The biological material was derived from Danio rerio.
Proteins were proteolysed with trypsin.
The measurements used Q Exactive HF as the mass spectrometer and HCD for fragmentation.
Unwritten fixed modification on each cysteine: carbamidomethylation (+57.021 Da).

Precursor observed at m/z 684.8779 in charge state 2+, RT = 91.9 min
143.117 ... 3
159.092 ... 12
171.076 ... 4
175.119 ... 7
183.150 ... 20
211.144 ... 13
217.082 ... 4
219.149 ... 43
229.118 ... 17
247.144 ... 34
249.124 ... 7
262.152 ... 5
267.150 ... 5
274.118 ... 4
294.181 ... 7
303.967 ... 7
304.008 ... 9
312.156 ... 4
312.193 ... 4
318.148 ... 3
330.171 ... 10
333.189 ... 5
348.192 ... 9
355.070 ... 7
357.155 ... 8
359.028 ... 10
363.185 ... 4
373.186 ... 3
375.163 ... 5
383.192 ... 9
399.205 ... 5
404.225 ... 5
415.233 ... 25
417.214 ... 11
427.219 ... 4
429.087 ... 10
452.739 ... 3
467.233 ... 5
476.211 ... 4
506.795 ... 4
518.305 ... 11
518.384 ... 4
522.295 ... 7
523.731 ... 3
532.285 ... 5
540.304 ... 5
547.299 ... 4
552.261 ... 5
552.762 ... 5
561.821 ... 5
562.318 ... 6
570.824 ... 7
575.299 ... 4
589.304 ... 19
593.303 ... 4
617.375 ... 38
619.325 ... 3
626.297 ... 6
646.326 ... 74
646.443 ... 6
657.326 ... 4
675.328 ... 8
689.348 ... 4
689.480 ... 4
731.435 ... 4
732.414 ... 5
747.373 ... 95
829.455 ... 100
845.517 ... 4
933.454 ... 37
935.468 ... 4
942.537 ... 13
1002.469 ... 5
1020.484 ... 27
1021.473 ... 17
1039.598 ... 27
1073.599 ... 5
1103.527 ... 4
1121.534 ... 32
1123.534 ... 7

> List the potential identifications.
LDTPLPDVPFVR (confidence 99%)

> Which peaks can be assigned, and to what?
175.119 y1
229.118 b2
294.181 int(TPL-H2O)
312.156 b3-H2O
312.193 int(TPL)
330.171 b3
404.225 y3-NH3
415.233 y7++
427.219 b4
518.305 y4
522.295 b5-H2O
540.304 b5
561.821 y10-H2O++
562.318 y10-NH3++
570.824 y10++
617.375 y5
619.325 y11-H2O++
732.414 y6
829.455 y7
942.537 y8
1039.598 y9
Apparently also in the isolation window: VFTSWTGGGAAASR, 2+, precursor 684.34. Ions: b2 247.144, y2 262.152, y3 333.189, b3 348.192, y6 532.285, y7 589.304, y8 646.326, y9 747.373, y10 933.454, y11 1020.484, y12 1121.534